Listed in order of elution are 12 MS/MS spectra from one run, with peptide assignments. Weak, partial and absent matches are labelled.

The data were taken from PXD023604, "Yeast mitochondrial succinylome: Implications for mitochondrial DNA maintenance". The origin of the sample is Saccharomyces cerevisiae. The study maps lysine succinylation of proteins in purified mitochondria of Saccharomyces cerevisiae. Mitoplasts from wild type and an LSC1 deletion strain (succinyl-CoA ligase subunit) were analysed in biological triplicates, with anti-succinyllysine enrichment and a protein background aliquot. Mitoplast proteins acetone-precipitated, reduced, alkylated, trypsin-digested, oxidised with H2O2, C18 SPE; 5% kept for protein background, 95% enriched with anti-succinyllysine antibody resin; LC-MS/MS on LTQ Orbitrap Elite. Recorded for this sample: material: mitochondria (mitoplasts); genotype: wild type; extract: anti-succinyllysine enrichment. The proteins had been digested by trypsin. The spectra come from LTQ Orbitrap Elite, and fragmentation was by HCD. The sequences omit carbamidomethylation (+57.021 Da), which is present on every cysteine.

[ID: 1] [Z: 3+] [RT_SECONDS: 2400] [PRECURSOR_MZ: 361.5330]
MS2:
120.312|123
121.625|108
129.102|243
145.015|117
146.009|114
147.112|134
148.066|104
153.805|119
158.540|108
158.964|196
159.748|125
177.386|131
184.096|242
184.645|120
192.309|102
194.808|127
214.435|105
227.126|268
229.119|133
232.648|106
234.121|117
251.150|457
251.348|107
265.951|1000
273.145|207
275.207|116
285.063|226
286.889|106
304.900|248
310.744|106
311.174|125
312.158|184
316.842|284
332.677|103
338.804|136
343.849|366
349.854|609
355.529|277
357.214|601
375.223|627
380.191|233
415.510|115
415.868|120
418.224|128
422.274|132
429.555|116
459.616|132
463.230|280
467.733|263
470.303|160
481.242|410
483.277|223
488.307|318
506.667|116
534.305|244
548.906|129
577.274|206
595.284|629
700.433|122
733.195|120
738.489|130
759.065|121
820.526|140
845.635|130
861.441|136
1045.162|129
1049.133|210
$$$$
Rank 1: IHETNLK[Succinyl]K [98%]
Calculated monoisotopic mass: 1081.5768 Da | Matched intensity: 31% | Bond coverage: 6 of 7 | Residues the ladder does not order: I1-H2
Identified fragments:
595.284: b5
375.223: y2
357.214: y2-H2O
251.150: b2
481.242: b4
488.307: y3
463.230: b4-H2O
355.529: precursor-H2O(3+)
129.102: y1-H2O
380.191: b3
577.274: b5-H2O
147.112: y1

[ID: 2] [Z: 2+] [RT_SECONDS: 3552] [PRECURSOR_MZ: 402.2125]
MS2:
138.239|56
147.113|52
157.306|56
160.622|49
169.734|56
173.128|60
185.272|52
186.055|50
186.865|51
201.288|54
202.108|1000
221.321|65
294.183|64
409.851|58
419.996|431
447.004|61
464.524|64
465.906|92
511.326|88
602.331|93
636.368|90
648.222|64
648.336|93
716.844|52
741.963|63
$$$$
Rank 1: not identified

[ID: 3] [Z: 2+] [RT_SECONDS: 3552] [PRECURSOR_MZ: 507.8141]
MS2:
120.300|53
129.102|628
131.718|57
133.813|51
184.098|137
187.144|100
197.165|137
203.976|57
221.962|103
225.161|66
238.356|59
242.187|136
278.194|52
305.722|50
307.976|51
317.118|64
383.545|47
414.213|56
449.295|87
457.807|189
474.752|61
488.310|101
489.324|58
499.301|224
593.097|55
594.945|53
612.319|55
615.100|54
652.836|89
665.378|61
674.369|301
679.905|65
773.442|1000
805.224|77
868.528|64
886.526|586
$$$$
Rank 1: KIVADLK[Succinyl]K [70%] or KIVADLKK[Succinyl] [30%]
Protein: Cytochrome b-c1 complex subunit 2, mitochondrial (QCR2, P07257) | Protein positions: 303-310 | Protein's organism: Saccharomyces cerevisiae
Identified fragments (best match):
773.442: y6
129.102: y1-H2O
886.526: y7
674.369: y5
499.301: precursor-NH3(2+)
242.187: b2
488.310: y3
225.161: b2-NH3

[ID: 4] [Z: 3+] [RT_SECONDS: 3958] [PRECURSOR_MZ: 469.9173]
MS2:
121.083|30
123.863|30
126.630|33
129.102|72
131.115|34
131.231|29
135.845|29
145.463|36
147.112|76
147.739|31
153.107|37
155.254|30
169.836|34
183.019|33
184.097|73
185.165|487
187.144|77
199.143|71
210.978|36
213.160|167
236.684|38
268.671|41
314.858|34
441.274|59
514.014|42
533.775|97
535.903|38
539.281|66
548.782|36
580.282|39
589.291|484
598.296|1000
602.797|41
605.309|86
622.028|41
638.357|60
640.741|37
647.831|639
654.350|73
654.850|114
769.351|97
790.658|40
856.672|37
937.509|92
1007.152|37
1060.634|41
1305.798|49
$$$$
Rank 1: LVEEAK[Succinyl]KEYAK [90%] or LVEEAKK[Succinyl]EYAK [5%]
Calculated monoisotopic mass: 1406.7293 Da | Matched intensity: 65% | Bond coverage: 6 of 10 | Protein: ATP synthase subunit e, mitochondrial (TIM11, P81449) | Protein positions: 45-55 | Protein's organism: Saccharomyces cerevisiae | Residues the ladder does not order: A5-K6, K7-A10
Identified fragments (best match):
598.296: y9(2+)
647.831: y10(2+)
185.165: a2
589.291: y9-H2O(2+)
213.160: b2
533.775: y8(2+)
937.509: y7
147.112: y1
129.102: y1-H2O
638.357: y5

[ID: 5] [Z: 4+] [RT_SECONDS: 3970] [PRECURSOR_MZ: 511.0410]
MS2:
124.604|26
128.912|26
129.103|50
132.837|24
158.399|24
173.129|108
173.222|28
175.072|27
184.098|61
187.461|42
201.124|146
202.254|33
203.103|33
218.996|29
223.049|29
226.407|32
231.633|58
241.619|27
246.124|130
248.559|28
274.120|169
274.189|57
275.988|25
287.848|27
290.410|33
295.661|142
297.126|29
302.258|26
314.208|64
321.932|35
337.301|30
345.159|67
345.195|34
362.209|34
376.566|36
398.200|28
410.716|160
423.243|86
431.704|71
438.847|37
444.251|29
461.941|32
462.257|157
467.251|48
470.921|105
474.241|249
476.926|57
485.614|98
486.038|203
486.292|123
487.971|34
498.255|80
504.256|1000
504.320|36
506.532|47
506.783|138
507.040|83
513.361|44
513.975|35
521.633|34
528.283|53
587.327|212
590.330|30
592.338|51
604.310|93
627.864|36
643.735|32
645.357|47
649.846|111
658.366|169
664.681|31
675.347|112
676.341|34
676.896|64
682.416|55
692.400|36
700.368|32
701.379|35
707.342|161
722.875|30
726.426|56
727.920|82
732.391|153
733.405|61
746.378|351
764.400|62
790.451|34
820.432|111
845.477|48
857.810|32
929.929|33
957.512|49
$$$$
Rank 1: RAPHQVGKPIAK[Succinyl]AINQGR [90%]
Calculated monoisotopic mass: 2040.1341 Da | Matched intensity: 23% | Bond coverage: 7 of 17 | Protein: Acetyl-CoA hydrolase (ACH1, P32316) | Protein positions: 93-110 | Protein's organism: Saccharomyces cerevisiae | Residues the ladder does not order: R1-H4, G7-I10, A11-K12, N15-R18
Identified fragments:
474.241: y4
587.327: y5
658.366: y6
462.257: b4
295.661: b5(2+)
506.783: precursor-NH3(4+)
485.614: b13(3+)
727.920: b13(2+)
676.896: y12(2+)
231.633: b4(2+)
726.426: y13(2+)
957.512: y8
506.532: precursor-H2O(4+)
692.400: b12(2+)
790.451: y14(2+)
345.195: b6(2+)
461.941: b12(3+)
444.251: b4-H2O

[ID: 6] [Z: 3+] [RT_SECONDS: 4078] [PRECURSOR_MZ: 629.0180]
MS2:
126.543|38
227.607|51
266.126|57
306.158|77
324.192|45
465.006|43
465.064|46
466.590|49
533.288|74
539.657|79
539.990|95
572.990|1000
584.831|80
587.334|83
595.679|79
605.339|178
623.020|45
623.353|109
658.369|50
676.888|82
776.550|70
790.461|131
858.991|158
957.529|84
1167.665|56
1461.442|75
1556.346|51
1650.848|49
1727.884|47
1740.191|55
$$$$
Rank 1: APHQVGKPIAK[Succinyl]AINQGR [90%]
Calculated monoisotopic mass: 1884.0330 Da | Matched intensity: 36% | Bond coverage: 7 of 16 | Protein: Acetyl-CoA hydrolase (ACH1, P32316) | Protein positions: 94-110 | Protein's organism: Saccharomyces cerevisiae | Residues the ladder does not order: A1-P2, Q4-V5, G6-K7, P8-I9, A10-K11, I13-R17
Identified fragments:
605.339: b11-H2O(2+)
858.991: y15(2+)
790.461: y14(2+)
623.353: precursor-NH3(3+)
957.529: y8
587.334: y5
676.888: y12(2+)
306.158: b3
533.288: b5
1167.665: y10
658.369: y6
623.020: precursor-H2O(3+)

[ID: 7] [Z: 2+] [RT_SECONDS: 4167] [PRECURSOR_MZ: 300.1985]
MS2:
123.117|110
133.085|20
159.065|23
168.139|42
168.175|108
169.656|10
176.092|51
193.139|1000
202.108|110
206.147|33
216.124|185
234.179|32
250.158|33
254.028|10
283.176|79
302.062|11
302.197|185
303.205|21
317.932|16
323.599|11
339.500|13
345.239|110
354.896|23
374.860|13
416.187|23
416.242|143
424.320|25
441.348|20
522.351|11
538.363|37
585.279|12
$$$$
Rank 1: no reliable match

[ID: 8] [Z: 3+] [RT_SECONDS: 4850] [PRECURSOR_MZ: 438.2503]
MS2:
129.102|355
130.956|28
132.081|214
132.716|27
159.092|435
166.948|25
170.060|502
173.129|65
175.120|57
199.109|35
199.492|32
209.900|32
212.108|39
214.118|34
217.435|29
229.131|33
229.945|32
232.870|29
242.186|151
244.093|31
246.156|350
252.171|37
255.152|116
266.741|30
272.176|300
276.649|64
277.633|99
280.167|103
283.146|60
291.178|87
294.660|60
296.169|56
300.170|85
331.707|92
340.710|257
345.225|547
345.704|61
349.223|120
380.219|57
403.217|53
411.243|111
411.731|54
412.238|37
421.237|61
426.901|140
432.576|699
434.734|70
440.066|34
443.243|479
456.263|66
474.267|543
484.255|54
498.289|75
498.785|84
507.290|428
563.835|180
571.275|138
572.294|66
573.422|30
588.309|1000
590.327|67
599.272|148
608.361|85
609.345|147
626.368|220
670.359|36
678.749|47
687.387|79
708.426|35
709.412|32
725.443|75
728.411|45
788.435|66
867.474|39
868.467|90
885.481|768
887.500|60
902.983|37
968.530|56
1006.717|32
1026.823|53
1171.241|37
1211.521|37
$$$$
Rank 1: unidentified

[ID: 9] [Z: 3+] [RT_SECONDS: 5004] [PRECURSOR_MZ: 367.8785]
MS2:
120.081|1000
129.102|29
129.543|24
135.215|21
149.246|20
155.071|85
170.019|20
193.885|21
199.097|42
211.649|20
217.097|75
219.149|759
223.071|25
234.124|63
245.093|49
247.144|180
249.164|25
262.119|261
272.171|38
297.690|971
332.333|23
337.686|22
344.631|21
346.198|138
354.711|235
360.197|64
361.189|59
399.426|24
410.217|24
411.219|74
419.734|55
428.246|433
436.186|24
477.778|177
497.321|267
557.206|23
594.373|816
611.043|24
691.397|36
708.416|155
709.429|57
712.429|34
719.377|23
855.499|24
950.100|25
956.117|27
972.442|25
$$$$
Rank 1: FVFNPPKPR [99%]
Calculated monoisotopic mass: 1100.6131 Da | Matched intensity: 85% | Bond coverage: 6 of 8 | Protein: Cytochrome c1, heme protein, mitochondrial (CYT1, P07143) | Protein positions: 300-308 | Protein's organism: Saccharomyces cerevisiae | Residues the ladder does not order: P6-K7, P8-R9
Identified fragments:
120.081: F immonium
297.690: y5(2+)
594.373: y5
219.149: a2
428.246: y7(2+)
497.321: y4
262.119: internal-FN
354.711: y6(2+)
247.144: b2
477.778: y8(2+)
708.416: y6
346.198: y6-NH3(2+)
234.124: internal-FN-CO
361.189: internal-VFN
419.734: y7-NH3(2+)
272.171: y2
249.164: y4(2+)

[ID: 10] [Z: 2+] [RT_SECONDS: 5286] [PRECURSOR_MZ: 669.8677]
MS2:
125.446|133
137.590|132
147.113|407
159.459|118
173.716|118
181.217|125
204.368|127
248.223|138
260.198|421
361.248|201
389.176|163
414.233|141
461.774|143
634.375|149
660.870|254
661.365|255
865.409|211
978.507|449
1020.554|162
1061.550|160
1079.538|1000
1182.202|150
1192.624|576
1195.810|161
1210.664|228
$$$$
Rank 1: STLDREYITLK [85%]
Calculated monoisotopic mass: 1337.7191 Da | Matched intensity: 59% | Bond coverage: 5 of 10 | Protein: Cytochrome b-c1 complex subunit 2, mitochondrial (QCR2, P07257) | Protein positions: 80-90 | Protein's organism: Saccharomyces cerevisiae | Residues the ladder does not order: S1-D4, R5-Y7
Identified fragments:
1079.538: b9
1192.624: b10
260.198: y2
147.113: y1
661.365: precursor-NH3(2+)
660.870: precursor-H2O(2+)
865.409: b7
361.248: y3
1020.554: y8-NH3
461.774: y7(2+)

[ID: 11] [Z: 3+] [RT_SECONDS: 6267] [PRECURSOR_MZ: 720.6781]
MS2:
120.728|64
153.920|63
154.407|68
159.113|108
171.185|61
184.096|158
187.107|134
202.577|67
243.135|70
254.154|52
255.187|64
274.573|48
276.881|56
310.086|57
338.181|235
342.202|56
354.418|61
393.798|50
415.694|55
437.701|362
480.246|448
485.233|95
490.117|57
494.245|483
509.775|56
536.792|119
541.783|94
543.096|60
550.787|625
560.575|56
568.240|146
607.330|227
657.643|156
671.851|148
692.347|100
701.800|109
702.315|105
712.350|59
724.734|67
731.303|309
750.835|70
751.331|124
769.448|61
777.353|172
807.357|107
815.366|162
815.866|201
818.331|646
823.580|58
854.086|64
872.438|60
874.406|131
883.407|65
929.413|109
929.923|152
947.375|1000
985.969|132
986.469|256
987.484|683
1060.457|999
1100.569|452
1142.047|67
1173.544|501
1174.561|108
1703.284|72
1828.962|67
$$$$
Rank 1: K[Succinyl]GTM[Oxidation]KDPIIIESYDDYR [70%] or KGTM[Oxidation]K[Succinyl]DPIIIESYDDYR [30%]
Protein: Cytochrome c oxidase subunit 4, mitochondrial (COX4, P04037) | Protein positions: 91-107 | Protein's organism: Saccharomyces cerevisiae
Identified fragments (best match):
947.375: y7
1060.457: y8
987.484: b8
818.331: y6
550.787: b9(2+)
1173.544: y9
494.245: b8(2+)
1100.569: b9
437.701: b7(2+)
731.303: y5
338.181: y2
607.330: b10(2+)
777.353: b6
671.851: b11(2+)
568.240: y4
874.406: b7
692.347: y11(2+)
485.233: b8-H2O(2+)
541.783: b9-H2O(2+)
243.135: internal-IE

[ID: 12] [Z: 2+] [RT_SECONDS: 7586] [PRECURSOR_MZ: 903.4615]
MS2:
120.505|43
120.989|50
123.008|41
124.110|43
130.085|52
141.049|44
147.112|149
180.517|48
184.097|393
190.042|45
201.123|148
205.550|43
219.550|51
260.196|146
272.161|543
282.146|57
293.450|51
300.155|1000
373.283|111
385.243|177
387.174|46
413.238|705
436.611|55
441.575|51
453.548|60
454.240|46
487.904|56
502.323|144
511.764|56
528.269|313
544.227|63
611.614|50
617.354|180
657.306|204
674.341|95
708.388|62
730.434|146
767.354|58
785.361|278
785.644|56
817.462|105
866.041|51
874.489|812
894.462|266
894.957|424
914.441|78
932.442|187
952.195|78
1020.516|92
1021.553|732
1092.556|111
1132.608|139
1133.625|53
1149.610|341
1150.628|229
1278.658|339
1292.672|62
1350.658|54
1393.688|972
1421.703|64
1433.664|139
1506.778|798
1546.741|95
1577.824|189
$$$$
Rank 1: not identified